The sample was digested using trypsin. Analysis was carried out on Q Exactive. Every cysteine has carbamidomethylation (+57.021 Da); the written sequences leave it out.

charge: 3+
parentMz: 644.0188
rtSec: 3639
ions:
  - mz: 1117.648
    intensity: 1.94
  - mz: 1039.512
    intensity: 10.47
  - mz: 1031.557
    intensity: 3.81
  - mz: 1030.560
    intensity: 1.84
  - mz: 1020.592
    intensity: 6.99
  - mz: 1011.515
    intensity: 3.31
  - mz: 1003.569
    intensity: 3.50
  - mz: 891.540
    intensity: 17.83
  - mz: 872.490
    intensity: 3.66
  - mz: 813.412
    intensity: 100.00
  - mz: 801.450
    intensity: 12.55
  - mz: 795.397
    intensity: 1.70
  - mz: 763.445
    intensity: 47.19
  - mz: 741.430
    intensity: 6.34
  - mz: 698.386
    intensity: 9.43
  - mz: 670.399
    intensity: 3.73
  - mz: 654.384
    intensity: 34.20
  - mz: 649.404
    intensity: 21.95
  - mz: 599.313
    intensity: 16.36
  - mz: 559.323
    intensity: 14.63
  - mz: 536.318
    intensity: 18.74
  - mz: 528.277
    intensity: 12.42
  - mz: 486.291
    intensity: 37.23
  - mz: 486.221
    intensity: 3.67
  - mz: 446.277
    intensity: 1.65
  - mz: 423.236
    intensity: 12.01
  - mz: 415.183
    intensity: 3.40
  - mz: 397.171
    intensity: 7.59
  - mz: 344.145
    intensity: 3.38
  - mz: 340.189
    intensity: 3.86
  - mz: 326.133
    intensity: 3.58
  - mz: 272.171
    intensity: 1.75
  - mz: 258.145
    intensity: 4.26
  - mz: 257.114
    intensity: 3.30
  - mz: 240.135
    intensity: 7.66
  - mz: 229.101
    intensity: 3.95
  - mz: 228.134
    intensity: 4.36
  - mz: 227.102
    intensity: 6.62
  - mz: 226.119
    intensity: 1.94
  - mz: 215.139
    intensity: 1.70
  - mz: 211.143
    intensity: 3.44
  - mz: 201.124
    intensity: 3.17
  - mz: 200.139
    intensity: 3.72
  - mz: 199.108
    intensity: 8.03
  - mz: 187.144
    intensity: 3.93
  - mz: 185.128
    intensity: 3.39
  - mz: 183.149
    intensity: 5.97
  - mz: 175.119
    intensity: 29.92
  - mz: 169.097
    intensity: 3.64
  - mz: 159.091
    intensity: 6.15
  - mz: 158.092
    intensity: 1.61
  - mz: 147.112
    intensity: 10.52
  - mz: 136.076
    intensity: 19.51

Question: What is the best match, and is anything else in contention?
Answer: ERIEAVDPEKNLITFR
Confidence: 99%

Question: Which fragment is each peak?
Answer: 813.412 (b7), 763.445 (y6), 175.119 (y1), 649.404 (y5), 536.318 (y4), 891.540 (y7), 599.313 (b5), 559.323 (y9²⁺), 528.277 (b4), 423.236 (y3), 1039.512 (b9), 698.386 (b6), 199.108 (internal PE-CO), 240.135 (internal EK-H2O), 1020.592 (y8), 227.102 (internal PE), 228.134 (internal NL), 258.145 (internal EK), 187.144 (internal IT-CO), 200.139 (internal NL-CO), 1003.569 (y8-NH3), 415.183 (internal EAVD), 1011.515 (a9), 1117.648 (y9), 215.139 (internal IT), 795.397 (b7-H2O), 446.277 (y7²⁺), 158.092 (y1-NH3)